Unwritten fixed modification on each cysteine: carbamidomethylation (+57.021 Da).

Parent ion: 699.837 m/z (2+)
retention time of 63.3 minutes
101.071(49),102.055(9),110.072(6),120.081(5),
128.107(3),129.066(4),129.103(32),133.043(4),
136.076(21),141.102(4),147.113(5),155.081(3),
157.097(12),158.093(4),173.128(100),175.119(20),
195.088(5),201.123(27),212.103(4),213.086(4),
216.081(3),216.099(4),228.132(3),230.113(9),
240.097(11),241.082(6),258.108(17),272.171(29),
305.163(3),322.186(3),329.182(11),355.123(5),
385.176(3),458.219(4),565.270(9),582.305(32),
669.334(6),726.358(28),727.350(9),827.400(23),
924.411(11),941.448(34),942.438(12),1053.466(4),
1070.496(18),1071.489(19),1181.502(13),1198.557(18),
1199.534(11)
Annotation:
  175.119 y1+
  322.186 y2+
  582.305 y4+
  669.334 y5+
  726.358 y6+
  827.400 y7+
  941.448 y8+
  1070.496 y9+
  1198.557 y10+
  201.123 b2+
  329.182 b3+
  458.219 b4+
  158.093 y1-NH3+
  305.163 y2-NH3+
  565.270 y4-NH3+
  924.411 y8-NH3+
  1053.466 y9-NH3+
  173.128 a2+
  216.099 int(NT)
  228.132 int(VQ)
  230.113 int(QE-CO)
  240.097 int(QE-H2O)
  258.108 int(QE)
  101.071 imm Q
  102.055 imm E
  120.081 imm F
  136.076 imm Y
Match: TVQENTGSPYFR
Match confidence: 99%
Runners-up: nothing close
Theoretical neutral mass: 1397.6575 Da | Explained intensity: 71% | Cleavages seen: 9 of 11

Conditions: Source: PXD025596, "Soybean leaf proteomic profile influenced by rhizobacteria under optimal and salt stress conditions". Taxon: Glycine max. The digestion used trypsin. Spectra were acquired on Q Exactive HF.